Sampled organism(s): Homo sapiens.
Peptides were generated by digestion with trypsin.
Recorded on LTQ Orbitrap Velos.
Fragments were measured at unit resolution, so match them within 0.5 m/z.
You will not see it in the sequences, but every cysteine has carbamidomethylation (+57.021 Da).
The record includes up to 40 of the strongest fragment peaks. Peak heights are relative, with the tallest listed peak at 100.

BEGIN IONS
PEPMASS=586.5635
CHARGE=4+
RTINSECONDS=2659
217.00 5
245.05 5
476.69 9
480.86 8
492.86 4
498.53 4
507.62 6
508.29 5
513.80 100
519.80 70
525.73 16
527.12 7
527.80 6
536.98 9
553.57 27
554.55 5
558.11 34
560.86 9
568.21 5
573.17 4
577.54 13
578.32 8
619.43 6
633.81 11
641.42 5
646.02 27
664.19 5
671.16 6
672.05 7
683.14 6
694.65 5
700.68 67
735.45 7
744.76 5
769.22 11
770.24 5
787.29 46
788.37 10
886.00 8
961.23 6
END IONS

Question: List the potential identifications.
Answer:
#1 DESLKVDEHLAKQDAQILYK (confidence 99%)

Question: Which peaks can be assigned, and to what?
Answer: a2 at 217.00 | b2 at 245.05 | y12^3+ at 476.69 | y13-H2O^3+ at 513.80 | y13^3+ at 519.80 | b14^3+ at 536.98 | y9^2+ at 553.57 | y14^3+ at 558.11 | b15^3+ at 560.86 | b5 at 573.17 | b11^2+ at 619.43 | y16^3+ at 633.81 | y11^2+ at 646.02 | y5 at 664.19 | y18^3+ at 700.68 | y6 at 735.45 | b7-H2O at 769.22 | b7 at 787.29 | b7 13C at 788.37 | y15^2+ at 886.00

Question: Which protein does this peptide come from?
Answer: Annexin A3 (ANXA3, P12429), residues 165 to 184.

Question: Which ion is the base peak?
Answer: The signal at m/z 513.80 is annotated y13-H2O^3+: the last 13 residues (EHLAKQDAQILYK), charge 3+ after loss of water.

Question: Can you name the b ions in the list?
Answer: b2, b5, b7, b11, b14 and b15.

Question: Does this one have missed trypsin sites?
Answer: Missed cleavage count: 2; located after K5 and K12.